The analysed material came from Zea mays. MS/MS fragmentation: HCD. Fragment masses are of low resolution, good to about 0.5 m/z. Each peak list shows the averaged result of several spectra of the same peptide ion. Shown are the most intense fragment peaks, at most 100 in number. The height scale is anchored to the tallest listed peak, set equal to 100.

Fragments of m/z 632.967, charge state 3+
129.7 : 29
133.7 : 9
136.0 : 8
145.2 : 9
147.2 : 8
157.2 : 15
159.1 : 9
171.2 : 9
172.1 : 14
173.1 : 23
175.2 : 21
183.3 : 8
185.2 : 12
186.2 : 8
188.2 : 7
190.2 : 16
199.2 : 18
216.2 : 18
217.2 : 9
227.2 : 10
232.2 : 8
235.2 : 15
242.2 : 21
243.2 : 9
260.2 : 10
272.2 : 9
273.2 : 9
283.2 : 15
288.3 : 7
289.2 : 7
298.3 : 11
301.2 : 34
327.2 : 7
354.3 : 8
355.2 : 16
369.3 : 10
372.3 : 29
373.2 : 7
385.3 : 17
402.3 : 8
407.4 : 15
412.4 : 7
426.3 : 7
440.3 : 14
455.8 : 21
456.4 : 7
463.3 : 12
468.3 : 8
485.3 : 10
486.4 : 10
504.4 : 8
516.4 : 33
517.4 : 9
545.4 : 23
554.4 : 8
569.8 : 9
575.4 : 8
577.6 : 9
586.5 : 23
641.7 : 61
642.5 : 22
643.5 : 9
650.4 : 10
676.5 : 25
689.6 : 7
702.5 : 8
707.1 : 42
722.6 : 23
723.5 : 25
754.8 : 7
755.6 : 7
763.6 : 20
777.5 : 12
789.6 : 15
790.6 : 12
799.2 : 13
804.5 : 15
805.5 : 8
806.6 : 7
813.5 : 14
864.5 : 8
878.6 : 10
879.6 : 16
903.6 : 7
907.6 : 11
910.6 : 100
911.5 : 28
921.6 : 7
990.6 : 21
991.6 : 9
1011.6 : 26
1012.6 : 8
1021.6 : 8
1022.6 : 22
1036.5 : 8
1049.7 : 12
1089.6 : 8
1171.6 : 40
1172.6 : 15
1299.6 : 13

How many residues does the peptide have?
Length: 16 residues.

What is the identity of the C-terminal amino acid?
Arginine (R).

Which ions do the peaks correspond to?
175.2 (y(1)), 288.3 (y(2)), 385.3 (y(3)), 545.4 (y(4)), 676.5 (y(5)), 813.5 (y(6)), 407.4 (y(6)++), 910.6 (y(7)), 455.8 (y(7)++), 1011.6 (y(8)), 1171.6 (y(9)), 586.5 (y(9)++), 1299.6 (y(10)), 650.4 (y(10)++), 707.1 (y(11)++), 763.6 (y(12)++), 799.2 (y(13)++), 173.1 (b(2)), 301.2 (b(3)), 372.3 (b(4)), 485.3 (b(5)), 157.2 (y(1)-H2O), 283.2 (b(3)-H2O), 354.3 (b(4)-H2O), 355.2 (b(4)-NH3), 468.3 (b(5)-NH3), 145.2 (a(2)), 273.2 (a(3) or y(4)++), 373.2 (b(4) 13C), 911.5 (y(7) 13C), 1012.6 (y(8) 13C), 1172.6 (y(9) 13C)

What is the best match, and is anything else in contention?
DGQALLQC(cam)TPHMC(cam)PIR (confidence 99%)

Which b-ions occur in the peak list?
b2, b3, b4 and b5.